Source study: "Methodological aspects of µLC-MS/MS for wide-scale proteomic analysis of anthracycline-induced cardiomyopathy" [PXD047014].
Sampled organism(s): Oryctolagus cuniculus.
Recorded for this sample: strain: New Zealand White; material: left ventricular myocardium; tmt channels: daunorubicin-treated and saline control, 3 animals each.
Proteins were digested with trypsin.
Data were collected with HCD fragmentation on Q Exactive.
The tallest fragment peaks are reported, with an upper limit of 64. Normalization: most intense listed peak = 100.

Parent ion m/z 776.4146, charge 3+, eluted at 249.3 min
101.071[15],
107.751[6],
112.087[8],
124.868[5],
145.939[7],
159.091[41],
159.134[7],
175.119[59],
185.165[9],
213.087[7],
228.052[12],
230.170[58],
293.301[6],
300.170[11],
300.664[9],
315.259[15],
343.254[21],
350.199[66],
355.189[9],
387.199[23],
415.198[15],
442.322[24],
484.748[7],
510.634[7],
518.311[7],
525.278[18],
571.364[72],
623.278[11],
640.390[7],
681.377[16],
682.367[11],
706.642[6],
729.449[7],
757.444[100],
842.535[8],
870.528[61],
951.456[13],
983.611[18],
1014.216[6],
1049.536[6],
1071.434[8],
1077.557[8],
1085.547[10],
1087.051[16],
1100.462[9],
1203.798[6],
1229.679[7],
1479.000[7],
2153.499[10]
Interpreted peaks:
| m/z | ion |
|---|---|
| 175.119 | y1 +R |
| 387.199 | y3 +PD |
| 300.664 | y5++ +GR |
| 350.199 | y6++ +V |
| 484.748 | y9++ +GPD |
| 623.278 | y11++ +QC(+45.99) |
| 343.254 | b1 +(+229.16)-L |
| 442.322 | b2 +V |
| 571.364 | b3 +E |
| 757.444 | b4 +W |
| 870.528 | b5 +I |
| 983.611 | b6 +I |
| 681.377 | y6-H2O |
| 682.367 | y6-NH3 |
| 951.456 | y9-NH3 |
| 1100.462 | y10-NH3 |
| 315.259 | a1 |
| 729.449 | a4 |
| 842.535 | a5 |
| 213.087 | internal PD |
| 300.170 | internal WI |
| 415.198 | internal VEW |
| 525.278 | internal PDVGR |
| 101.071 | imm. Q |
| 112.087 | imm. R-NH3 |
| 159.091 | imm. W |
| 230.170 | whole tag |
Ranked matches:
#1 (+229.16)-LVEWIIVQC(+45.99)GPDVGRPDR (99%)
PTMs: a TMT 6/10/11-plex tag on the N-terminus and methylthio (MMTS) blocking on C9 | Formula: C100[13C]4H168N27[15N]O28S2 | Bonds covered: 12 of 17 | Precursor neutral mass: 2326.222 Da